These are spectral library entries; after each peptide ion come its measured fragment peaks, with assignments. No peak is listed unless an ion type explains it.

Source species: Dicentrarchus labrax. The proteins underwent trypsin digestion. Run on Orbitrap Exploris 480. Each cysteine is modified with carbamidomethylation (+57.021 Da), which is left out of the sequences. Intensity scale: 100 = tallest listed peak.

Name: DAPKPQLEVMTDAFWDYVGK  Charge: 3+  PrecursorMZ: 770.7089
120.081:100 immonium F
129.102:89 y1-H2O
130.086:19 y1-NH3
136.076:55 immonium Y
147.113:34 y1
159.077:26 a2
159.092:18 immonium W
187.071:19 b2
204.134:18 y2
466.267:16 y4
581.289:14 y5
693.392:23 int(PKPQLE)
767.377:24 y6
879.462:27 b8
914.431:20 y7
978.527:23 b9
985.477:14 y8
1100.506:22 y9
1201.559:15 y10
Probability: 0.99

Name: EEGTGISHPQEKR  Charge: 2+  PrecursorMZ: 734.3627
131.081:4 int(GT-CO)
159.076:2 int(GT)
175.119:27 y1
187.073:2 int(EG)
197.104:3 int(SH-CO)
225.099:4 int(SH)
231.097:9 a2
241.082:9 b2-H2O
259.093:6 b2
298.103:4 b3-H2O
303.214:28 y2
316.113:4 b3
397.717:6 y6²⁺
399.152:5 b4-H2O
432.257:4 y3
441.232:6 y7²⁺
456.172:10 b5-H2O
474.183:5 b5
497.775:4 y8²⁺
526.286:12 y9²⁺
559.273:6 a6
560.316:4 y4
569.256:5 b6-H2O
576.809:9 y10²⁺
587.268:3 b6
596.316:4 y11-H2O²⁺
605.321:26 y11²⁺
640.344:5 y5-NH3
656.289:6 b7-H2O
657.368:100 y5
660.838:3 y12-H2O²⁺
661.337:3 y12-H2O²⁺ 13C
669.842:11 y12²⁺
674.301:2 b7
725.358:71 p-H2O²⁺
783.361:8 a8
793.346:13 b8-H2O
794.433:27 y6
811.358:13 b8
864.433:3 y7-NH3
881.459:60 y7
994.543:9 y8
1051.566:22 y9
1147.508:4 b11-H2O
1152.606:4 y10
1165.516:7 b11
1209.633:13 y11
1293.605:5 b12
Probability: 0.99

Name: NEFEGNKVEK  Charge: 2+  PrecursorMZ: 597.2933
120.081:48 immonium F
129.102:33 y1-H2O
130.086:18 y1-NH3
147.113:32 y1
216.098:85 a2
226.082:32 b2-H2O
227.063:4 b2-NH3
244.093:90 b2
249.123:14 int(EF-CO)
258.145:15 y2-H2O
259.108:5 int(EF-H2O)
276.155:18 y2
277.118:11 int(EF)
300.167:5 int(GNK)
374.135:6 b3-NH3
375.224:11 y3
391.161:25 b3
399.235:8 int(GNKV)
429.209:5 int(EGNK)
475.751:27 y8²⁺
503.319:8 y4
531.267:17 y9-H2O²⁺
540.273:12 y9²⁺
588.779:13 p-NH3²⁺
617.361:5 y5
674.383:58 y6
785.418:17 y7-H2O
786.404:10 y7-NH3
803.426:58 y7
900.424:4 b8-H2O
918.430:7 b8
932.481:6 y8-H2O
933.470:7 y8-NH3
950.494:100 y8
1030.456:4 b9-NH3
1047.475:7 b9
1079.533:5 y9
Probability: 0.99